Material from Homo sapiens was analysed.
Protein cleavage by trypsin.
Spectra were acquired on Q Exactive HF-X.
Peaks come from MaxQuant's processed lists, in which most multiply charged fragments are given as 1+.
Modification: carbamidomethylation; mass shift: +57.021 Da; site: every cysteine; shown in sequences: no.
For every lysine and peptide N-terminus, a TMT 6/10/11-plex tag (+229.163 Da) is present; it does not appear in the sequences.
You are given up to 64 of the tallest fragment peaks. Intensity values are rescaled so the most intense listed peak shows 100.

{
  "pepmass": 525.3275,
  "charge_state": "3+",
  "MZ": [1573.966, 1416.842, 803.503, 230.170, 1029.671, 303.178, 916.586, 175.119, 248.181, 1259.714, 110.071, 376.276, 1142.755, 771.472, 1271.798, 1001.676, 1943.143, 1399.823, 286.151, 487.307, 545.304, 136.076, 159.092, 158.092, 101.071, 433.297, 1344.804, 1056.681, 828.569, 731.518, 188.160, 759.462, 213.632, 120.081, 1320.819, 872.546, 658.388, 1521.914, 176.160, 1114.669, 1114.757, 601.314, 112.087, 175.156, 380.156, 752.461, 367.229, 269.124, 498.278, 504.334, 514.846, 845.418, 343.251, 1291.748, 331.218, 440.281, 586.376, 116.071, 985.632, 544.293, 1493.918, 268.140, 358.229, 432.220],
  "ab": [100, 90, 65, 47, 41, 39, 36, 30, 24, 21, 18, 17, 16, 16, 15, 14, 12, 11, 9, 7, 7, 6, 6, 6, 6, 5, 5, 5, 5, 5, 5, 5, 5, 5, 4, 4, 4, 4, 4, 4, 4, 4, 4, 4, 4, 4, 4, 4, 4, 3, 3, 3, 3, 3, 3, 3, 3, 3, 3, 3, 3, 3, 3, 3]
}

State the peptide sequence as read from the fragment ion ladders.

The precursor at m/z 525.3275 with charge 3+ has a neutral mass of 1572.961 Da.

y ladder as read from the C-terminus, with water plus a proton (19.018) as the base:
y1 175.119: +156.101 = R
y2 303.178: +128.059 = Q
y3 432.220: +129.042 = E
y4 545.304: +113.084 = L/I
y5 658.388: +113.084 = L/I
y6 771.472: +113.084 = L/I
Difference between MH+ and the last y ion: 802.50 = a gap that this step does not resolve

Here is the b series, read from the N-terminus and starting from a proton (1.007):
b1 331.218: +330.211 = T with the terminal +229.16
b3 803.503: +472.285 = a gap that may be D + K(+229.16) (this step gives no order)
b4 916.586: +113.083 = L/I
b5 1029.671: +113.085 = L/I
b6 1142.755: +113.084 = L/I
b7 1271.798: +129.043 = E
From the end of the b ladder to the whole peptide (MH+, less water): 284.16 = a gap that may be Q + R (this step gives no order)

That gives T{472.285}LLLEQR; these steps do not settle the rest. Leu and Ile weigh the same, so both are written L.

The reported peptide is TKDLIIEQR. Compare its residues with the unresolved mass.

472.285 Da is K(+229.16)D, whose residues add up to 472.285.
Its calculated mass is 1572.960 Da, and the precursor gives 1572.961.

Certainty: 99%
Annotation: 175.119 y1, 303.178 y2, 432.220 y3, 545.304 y4, 658.388 y5, 771.472 y6, 331.218 b1, 803.503 b3, 916.586 b4, 1029.671 b5, 1142.755 b6, 1271.798 b7, 158.092 y1-NH3, 286.151 y2-NH3, 1001.676 a5, 1114.757 a6, 1573.966 precursor, 586.376 KDL internal, 101.071 imm Q, 112.087 imm R-NH3, 230.170 intact tag